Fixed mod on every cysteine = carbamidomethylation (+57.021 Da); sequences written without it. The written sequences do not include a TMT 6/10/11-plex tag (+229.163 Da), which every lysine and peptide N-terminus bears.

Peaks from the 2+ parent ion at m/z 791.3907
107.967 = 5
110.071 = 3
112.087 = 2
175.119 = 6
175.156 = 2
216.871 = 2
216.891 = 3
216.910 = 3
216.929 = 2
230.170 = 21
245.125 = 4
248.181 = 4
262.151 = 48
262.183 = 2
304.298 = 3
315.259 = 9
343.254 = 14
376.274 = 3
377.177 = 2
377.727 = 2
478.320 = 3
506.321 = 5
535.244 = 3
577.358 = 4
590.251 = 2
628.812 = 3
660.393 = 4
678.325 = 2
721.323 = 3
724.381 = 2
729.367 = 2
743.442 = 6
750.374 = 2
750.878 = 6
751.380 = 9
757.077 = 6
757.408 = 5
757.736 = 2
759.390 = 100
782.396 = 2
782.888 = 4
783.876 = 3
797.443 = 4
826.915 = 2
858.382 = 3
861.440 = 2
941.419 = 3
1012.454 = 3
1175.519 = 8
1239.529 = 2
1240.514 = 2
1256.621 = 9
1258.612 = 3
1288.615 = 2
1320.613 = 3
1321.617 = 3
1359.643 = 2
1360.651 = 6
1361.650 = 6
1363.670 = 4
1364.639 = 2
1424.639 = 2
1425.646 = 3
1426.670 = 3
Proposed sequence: IYAM(ox)HWGTDSR (0.99)
Mass error: +3.8 ppm; Explained intensity: 69%; Stretches of unproven order: G7-T8
Identified fragments:
175.119 y1 +R
262.151 y2 +S
377.177 y3 +D
535.244 y5 +GT
721.323 y6 +W
858.382 y7 +H
1239.529 y10 +YAM(ox)
343.254 b1 +I
506.321 b2 +Y
577.358 b3 +A
724.381 b4 +M(ox)
861.440 b5 +H
1320.613 b9
245.125 y2-NH3
941.419 y8-CH4SO
1012.454 y9-CH4SO
1175.519 y10-CH4SO
660.393 b4-CH4SO
1256.621 b9-CH4SO
315.259 a1
478.320 a2
759.390 precursor-CH4SO 2+
782.396 precursor-H2O 2+
782.888 precursor-NH3 2+
110.071 imm. H
112.087 imm. R-NH3
230.170 tag ion
1321.617 b9 M+1

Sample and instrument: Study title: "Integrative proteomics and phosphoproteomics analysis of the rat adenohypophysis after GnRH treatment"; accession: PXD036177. The sample was taken from Rattus norvegicus. The sample: material: adenohypophysis; multiplexed conditions: negative control and GnRH (gonadorelin) treated. Peptides were generated by digestion with trypsin. Mass spectrometer Q Exactive HF, fragmentation HCD.